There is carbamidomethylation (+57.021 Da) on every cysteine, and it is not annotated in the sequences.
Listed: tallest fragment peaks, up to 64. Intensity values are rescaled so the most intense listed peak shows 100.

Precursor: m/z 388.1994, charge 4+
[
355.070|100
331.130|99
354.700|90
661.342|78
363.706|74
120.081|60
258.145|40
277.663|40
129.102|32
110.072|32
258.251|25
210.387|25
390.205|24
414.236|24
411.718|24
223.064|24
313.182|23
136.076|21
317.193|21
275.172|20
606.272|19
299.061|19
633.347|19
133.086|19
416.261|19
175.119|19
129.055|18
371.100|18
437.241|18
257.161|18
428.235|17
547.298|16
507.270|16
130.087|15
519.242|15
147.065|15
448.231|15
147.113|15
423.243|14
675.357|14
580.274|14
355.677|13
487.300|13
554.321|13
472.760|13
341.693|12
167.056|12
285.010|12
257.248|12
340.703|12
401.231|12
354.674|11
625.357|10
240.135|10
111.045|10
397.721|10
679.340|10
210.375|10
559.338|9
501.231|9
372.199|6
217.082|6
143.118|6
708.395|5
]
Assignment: RLFHATFASEDQK - firm, 99%
Mods: none | Error: +0.0 ppm | Intensity explained: 41% | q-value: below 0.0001 | Organism: Cupriavidus necator | Residues whose order the peaks leave open: R1-H4, E10-D11
Fragment assignments: 147.113 y(1) | 275.172 y(2) | 519.242 y(4) | 606.272 y(5) | 554.321 b(4) | 277.663 b(4) 2+ | 625.357 b(5) | 313.182 b(5) 2+ | 363.706 b(6) 2+ | 437.241 b(7) 2+ | 472.760 b(8) 2+ | 129.102 y(1)-H2O | 130.087 y(1)-NH3 | 257.161 y(2)-H2O | 258.145 y(2)-NH3 | 501.231 y(4)-H2O | 708.395 b(6)-H2O | 354.700 b(6)-H2O 2+ | 428.235 b(7)-H2O 2+ | 507.270 b(9)-H2O 2+ | 110.072 imm(H) | 120.081 imm(F)

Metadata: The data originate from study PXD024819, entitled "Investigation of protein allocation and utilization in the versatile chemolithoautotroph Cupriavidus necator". Source organism: Cupriavidus necator H16. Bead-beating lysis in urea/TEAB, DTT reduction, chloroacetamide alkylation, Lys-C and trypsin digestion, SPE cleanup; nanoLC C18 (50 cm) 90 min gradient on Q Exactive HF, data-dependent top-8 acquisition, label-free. Recorded for this sample: strain: H16 (DSM 428); genome: GCA_000009285.2; material: whole cells; setting: chemostat steady state; medium: minimal medium, ammonium limitation (fructose carbon source); dilution rate: 0.20 per hour. The enzyme used for digestion was trypsin. The peptide ions were fragmented by HCD; the mass spectrometer was Q Exactive HF.